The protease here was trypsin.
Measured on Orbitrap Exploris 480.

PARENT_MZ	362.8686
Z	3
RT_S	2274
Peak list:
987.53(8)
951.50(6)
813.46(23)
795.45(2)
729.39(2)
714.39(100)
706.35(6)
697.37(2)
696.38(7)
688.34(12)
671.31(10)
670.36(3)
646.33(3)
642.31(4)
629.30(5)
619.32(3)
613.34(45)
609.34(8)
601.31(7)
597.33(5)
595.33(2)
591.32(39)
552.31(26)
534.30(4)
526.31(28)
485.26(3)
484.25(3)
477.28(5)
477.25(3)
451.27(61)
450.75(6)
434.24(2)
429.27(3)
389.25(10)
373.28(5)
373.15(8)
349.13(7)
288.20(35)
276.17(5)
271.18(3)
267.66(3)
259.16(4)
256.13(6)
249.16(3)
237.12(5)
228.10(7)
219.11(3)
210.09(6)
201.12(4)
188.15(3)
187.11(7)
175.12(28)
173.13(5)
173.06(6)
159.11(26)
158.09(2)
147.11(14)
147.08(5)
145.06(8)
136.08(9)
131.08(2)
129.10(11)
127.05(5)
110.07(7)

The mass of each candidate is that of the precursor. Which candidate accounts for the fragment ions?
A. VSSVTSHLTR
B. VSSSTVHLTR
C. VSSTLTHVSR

Answer: A
The number of matched b and y ions is 10 for A, 8 for B and 5 for C.

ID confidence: 99%
Fragment assignments: 110.07 (imm H) | 158.09 (y1-NH3) | 159.11 (a2) | 173.13 (int(VT-CO)) | 175.12 (y1) | 187.11 (b2) | 201.12 (int(VT)) | 256.13 (b3-H2O) | 276.17 (y2) | 389.25 (y3) | 450.75 (y8 2+) | 485.26 (y9-H2O 2+) | 526.31 (y4) | 595.33 (y5-H2O) | 613.34 (y5) | 696.38 (y6-H2O) | 697.37 (y6-NH3) | 714.39 (y6) | 795.45 (y7-H2O) | 813.46 (y7) | 987.53 (y9)